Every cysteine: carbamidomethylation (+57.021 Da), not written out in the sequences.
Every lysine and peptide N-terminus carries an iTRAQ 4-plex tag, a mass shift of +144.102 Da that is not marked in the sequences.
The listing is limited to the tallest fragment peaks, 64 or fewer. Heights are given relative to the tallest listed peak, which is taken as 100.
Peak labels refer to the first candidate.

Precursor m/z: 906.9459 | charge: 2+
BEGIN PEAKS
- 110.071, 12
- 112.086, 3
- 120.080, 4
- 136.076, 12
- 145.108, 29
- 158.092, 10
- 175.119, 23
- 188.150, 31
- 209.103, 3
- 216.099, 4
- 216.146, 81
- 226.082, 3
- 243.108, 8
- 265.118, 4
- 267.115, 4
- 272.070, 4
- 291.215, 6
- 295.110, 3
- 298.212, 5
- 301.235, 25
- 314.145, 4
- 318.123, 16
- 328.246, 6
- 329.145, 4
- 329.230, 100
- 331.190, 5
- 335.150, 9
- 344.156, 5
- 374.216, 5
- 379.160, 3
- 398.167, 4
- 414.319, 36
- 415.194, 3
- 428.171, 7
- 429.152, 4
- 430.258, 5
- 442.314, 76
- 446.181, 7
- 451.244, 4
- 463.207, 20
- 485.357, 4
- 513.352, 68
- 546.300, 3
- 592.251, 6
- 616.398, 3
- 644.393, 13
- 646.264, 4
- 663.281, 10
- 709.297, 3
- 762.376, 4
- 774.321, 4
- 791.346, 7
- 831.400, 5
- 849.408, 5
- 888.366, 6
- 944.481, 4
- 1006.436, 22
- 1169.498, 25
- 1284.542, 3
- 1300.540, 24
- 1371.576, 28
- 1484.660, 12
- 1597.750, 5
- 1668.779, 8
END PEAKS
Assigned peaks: 175.12 is y1, 335.15 is y2, 463.21 is y3, 592.25 is y4, 663.28 is y5, 791.35 is y6, 1006.44 is y8, 1169.50 is y9, 1300.54 is y10, 1371.58 is y11, 1484.66 is y12, 1597.75 is y13, 216.15 is b1, 329.23 is b2, 442.31 is b3, 513.35 is b4, 644.39 is b5, 158.09 is y1-NH3, 318.12 is y2-NH3, 446.18 is y3-NH3, 646.26 is y5-NH3, 774.32 is y6-NH3, 888.37 is y7-NH3, 188.15 is a1, 301.24 is a2, 414.32 is a3, 485.36 is a4, 616.40 is a5, 216.10 is int. TN, 243.11 is int. NQ, 265.12 is int. YT, 267.12 is int. MY-CO, 295.11 is int. MY, 298.21 is int. LLA, 314.15 is int. NQA, 329.15 is int. QAE, 344.16 is int. TNQ, 379.16 is int. YTN, 415.19 is int. TNQA, 112.09 is imm. R-NH3, 136.08 is imm. Y, 145.11 is tag ion
Shortlist:
- ALLAMYTNQAEQCR	99%
Mods: only the fixed ones | Monoisotopic mass: 1811.8780 Da | Precursor mass error: -0.4 ppm | Matched intensity: 88% | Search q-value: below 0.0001 | Protein match: Signal recognition particle subunit SRP72 (Srp72, F8VQC1) | Protein positions: 311-324 | Organism: Mus musculus | Observed mass: 1811.877 Da

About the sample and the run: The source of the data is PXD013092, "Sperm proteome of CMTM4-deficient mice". Species: Mus musculus. Recorded for this sample: material: sperm; itraq mix: Cmtm4 knockout and wild type. Proteolysis was carried out with trypsin. Spectra from Q Exactive.